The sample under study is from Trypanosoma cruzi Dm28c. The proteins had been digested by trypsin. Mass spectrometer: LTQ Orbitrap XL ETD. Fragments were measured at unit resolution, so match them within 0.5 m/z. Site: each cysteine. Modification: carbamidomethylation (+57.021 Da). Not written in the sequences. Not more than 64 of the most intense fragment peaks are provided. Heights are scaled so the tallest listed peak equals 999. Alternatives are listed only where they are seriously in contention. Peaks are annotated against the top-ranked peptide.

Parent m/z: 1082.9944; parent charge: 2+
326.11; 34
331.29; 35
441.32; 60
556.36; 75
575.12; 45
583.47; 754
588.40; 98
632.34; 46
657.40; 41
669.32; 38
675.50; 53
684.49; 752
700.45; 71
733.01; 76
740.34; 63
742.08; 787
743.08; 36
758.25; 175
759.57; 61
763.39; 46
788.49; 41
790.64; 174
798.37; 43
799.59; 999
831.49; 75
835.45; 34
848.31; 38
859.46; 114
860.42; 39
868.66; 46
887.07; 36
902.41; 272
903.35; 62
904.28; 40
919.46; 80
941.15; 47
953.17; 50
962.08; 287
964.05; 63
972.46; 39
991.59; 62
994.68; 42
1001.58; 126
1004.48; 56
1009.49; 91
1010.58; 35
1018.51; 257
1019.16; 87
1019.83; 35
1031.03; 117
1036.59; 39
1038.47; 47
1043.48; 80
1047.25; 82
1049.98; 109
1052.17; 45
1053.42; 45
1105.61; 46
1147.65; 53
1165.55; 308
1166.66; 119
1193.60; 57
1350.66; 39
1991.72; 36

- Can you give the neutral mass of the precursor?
  2163.974 Da, which is the difference m/z − 1.00728 multiplied by 2.

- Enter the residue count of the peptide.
  Residues: 18.

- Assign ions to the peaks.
  - 331.29: y2 +RR
- 588.40: y4 +QE
- 848.31: y6 +ME
- 919.46: y7 +A
- 1018.51: y8 +V
- 1165.55: y9 +F
- 583.47: y9++
- 684.49: y11++ +SD
- 742.08: y12++ +D
- 799.59: y13++ +D
- 962.08: y16++ +PLD
- 798.37: b7
- 700.45: y5-NH3
- 831.49: y6-NH3
- 902.41: y7-NH3
- 1001.58: y8-NH3
- 1350.66: y11-NH3
- 790.64: y13-H2O++
- 1009.49: y17-H2O++
- 972.46: a9
- 903.35: y7-NH3 isotope
- 1166.66: y9 isotope

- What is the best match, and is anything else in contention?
  ELPLDDDSDFVAMEQERR
Reliability: almost certain, 99%

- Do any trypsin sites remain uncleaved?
  1 left uncut: after R17.